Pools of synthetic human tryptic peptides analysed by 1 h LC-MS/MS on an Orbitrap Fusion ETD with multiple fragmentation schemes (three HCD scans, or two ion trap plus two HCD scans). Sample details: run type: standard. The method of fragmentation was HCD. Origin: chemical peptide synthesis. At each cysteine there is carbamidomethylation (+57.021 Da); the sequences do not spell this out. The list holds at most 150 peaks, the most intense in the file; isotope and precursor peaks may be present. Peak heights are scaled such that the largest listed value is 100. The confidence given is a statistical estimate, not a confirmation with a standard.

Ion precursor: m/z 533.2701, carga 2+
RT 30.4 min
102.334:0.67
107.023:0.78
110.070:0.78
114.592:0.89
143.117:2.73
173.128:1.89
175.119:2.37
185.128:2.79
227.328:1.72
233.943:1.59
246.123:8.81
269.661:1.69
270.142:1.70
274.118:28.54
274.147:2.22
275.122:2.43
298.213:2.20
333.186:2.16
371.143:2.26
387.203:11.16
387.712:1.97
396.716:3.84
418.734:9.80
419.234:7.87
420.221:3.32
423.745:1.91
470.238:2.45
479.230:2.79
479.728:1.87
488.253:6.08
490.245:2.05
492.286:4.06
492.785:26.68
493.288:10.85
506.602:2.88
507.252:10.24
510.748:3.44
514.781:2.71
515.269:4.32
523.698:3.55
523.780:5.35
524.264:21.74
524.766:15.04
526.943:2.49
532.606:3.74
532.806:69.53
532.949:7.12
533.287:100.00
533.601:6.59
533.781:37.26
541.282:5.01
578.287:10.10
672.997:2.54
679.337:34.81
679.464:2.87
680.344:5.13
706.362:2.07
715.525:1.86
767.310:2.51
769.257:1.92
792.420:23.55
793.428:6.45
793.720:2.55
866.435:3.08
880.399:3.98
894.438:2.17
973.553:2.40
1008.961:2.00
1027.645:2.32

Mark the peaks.
y(1)+ at 175.119 | a(2)+ at 246.123 | b(2)+ at 274.118 | b(2)+ isotope at 275.122 | y(3)+ at 333.186 | b(3)+ at 387.203 | y(8)-H2O++ at 387.712 | y(8)++ at 396.716 | y(4)+ at 420.221 | b(4)-H2O+ at 470.238 | b(4)+ at 488.253 | y(5)+ at 507.252 | p-H2O++ at 524.264 | p-H2O++ isotope at 524.766 | b(5)-H2O+ at 541.282 | y(6)+ at 578.287 | y(7)+ at 679.337 | y(7)+ isotope at 680.344 | y(8)+ at 792.420 | y(8)+ isotope at 793.428

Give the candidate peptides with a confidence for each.
SWLTASSASR
Confidence in the match: 99%

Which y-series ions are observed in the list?
y1, y3, y4, y5, y6, y7 and y8.

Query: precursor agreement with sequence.
The error is +0.5 ppm, given a calculated m/z of 533.2698.

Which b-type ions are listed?
b2, b3 and b4.

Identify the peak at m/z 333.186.
Ion y(3)+ is the peak at m/z 333.186: the last 3 residues (ASR), charge 1+.